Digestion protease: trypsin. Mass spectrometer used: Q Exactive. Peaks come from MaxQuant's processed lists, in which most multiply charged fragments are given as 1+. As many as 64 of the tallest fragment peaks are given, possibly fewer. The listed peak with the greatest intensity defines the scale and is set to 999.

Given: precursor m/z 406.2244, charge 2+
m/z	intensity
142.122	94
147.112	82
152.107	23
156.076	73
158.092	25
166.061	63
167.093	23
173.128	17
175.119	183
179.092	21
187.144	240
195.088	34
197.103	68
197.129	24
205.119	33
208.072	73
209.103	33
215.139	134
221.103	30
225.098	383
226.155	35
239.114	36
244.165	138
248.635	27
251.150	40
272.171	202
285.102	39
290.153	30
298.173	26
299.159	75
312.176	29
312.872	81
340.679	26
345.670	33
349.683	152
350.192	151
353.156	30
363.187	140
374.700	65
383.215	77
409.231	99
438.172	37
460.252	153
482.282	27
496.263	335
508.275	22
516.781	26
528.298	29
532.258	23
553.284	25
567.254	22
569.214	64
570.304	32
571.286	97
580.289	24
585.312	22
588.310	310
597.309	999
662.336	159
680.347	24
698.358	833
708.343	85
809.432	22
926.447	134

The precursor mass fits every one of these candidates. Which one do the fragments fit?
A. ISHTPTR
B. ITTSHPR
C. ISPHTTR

Option B, ITTSHPR. b and y ions matched in the spectrum: 3 for A, 10 for B and 4 for C.

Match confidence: 0.99
Labelled peaks: 158.092 -> y1-NH3, 175.119 -> y1, 187.144 -> a2, 197.103 -> int SH-CO, 197.129 -> b2-H2O, 215.139 -> b2, 225.098 -> int SH, 248.635 -> y4²⁺, 272.171 -> y2, 290.153 -> y5-H2O²⁺, 298.173 -> b3-H2O, 299.159 -> y5²⁺, 340.679 -> y6-H2O²⁺, 349.683 -> y6²⁺, 409.231 -> y3, 496.263 -> y4, 580.289 -> y5-NH3, 597.309 -> y5, 680.347 -> y6-H2O, 698.358 -> y6